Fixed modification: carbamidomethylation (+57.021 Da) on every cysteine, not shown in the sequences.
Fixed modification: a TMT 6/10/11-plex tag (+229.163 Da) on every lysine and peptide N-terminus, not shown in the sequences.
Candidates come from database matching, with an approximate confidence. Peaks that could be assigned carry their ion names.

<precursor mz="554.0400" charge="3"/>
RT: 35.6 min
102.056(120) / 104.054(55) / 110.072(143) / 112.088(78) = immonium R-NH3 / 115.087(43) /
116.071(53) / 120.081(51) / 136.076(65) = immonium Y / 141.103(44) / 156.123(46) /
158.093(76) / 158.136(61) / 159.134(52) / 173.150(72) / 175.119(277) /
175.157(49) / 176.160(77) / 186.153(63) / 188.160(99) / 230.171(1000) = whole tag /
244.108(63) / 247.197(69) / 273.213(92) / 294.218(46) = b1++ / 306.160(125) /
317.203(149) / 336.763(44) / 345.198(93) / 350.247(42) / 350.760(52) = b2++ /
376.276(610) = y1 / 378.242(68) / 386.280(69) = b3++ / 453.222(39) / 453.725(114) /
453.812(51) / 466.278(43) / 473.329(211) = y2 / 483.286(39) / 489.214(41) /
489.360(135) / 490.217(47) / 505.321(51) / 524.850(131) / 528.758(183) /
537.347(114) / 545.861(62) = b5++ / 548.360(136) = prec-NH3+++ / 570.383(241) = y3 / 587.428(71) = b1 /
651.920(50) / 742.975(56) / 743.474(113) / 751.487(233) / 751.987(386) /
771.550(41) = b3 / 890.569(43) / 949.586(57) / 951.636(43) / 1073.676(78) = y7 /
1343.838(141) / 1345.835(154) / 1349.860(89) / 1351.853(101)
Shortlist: {"KLAYRPPK": "highly likely"}
PTMs: only the fixed ones; Monoisotopic mass: 1659.0804 Da; Mass error: +10.7 ppm; Bond coverage: 6 of 7; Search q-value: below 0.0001; Protein's organism: Mus musculus; Residues the ladder does not order: Y4-R5

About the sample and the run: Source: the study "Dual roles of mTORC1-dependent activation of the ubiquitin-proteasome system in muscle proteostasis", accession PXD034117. Organism of origin: Mus musculus. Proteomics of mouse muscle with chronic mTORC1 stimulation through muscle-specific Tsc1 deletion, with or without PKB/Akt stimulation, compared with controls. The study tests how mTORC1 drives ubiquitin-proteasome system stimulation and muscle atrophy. The sample: material: skeletal muscle. Digestion: trypsin. The data come from Q Exactive HF.